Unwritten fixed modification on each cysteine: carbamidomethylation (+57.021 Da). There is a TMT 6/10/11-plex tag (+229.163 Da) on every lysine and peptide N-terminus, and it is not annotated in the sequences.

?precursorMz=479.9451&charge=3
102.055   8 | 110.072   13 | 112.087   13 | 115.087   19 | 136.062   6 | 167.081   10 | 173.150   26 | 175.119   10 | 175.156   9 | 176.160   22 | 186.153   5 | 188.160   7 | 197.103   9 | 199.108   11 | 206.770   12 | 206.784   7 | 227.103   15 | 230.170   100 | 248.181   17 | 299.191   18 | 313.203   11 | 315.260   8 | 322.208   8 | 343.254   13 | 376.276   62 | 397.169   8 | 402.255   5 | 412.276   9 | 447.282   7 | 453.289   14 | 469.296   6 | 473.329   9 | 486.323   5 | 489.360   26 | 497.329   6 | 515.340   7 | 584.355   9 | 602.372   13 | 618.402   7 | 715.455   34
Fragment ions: 376.28 [y1 +K], 489.36 [y2 +L], 618.40 [y3 +E], 715.46 [y4 +P], 397.17 [b1 +S[Phospho]], 412.28 [b2-H3PO4], 469.30 [b3-H3PO4], 313.20 [b4-H3PO4(2+)], 447.28 [precursor-H3PO4(3+)], 102.06 [imm(E)], 112.09 [imm(R-NH3)], 230.17 [intact tag]
Best match: S[Phospho]IGRPELK
Confidence in the match: confident
Mods: phosphorylation on S1
Chemical formula: C55[13C]8H111N14[15N]2O19P
Explained intensity: 48%
Protein's organism: Homo sapiens

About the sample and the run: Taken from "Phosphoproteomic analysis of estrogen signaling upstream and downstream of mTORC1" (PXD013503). Organism of origin: Homo sapiens. The sample: strain: MCF-7; material: cells; mixed conditions: estrogen; estrogen plus rapamycin. Data were collected on Q Exactive.